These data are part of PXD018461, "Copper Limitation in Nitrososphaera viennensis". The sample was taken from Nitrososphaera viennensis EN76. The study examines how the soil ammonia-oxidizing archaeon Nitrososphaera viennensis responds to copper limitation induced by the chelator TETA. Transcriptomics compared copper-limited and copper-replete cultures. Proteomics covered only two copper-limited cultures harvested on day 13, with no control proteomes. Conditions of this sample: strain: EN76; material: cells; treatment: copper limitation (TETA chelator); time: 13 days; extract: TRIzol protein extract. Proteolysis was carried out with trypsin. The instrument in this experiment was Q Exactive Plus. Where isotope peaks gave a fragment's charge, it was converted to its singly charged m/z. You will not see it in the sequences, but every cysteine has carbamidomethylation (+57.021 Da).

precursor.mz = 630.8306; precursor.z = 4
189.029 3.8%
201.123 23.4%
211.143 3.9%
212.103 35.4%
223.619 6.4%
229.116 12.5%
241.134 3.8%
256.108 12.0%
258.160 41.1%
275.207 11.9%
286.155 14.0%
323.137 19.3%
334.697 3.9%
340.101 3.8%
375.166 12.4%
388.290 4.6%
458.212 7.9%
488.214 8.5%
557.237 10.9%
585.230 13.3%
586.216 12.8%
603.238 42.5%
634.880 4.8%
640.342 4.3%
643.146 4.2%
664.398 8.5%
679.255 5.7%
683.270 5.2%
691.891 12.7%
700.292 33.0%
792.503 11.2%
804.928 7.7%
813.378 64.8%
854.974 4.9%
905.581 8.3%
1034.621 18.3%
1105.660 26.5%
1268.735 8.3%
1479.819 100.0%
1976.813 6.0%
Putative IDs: {"WVSDDPLVEPNYAEIKEFLKK": 0.99}
Modifications: none; Share of listed intensity explained: 81%; Bonds covered: 16 of 20; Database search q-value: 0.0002; Organism: Nitrososphaera viennensis; Measured neutral mass: 2519.293 Da; Residues the ladder does not order: W1-V2, S3-D4, E17-F18
What each peak is: [(201.123, "int. VE-CO"), (211.143, "int. PL"), (212.103, "int. PN"), (229.116, "int. VE"), (258.160, "a2"), (275.207, "y2"), (286.155, "b2"), (375.166, "int. PNY"), (388.290, "y3"), (488.214, "b4"), (585.230, "b5-H2O"), (603.238, "b5"), (664.398, "y5"), (691.891, "y11 2+"), (700.292, "b6"), (792.503, "y6"), (804.928, "y13 2+"), (813.378, "b7"), (905.581, "y7"), (1034.621, "y8"), (1105.660, "y9"), (1268.735, "y10"), (1479.819, "y12")]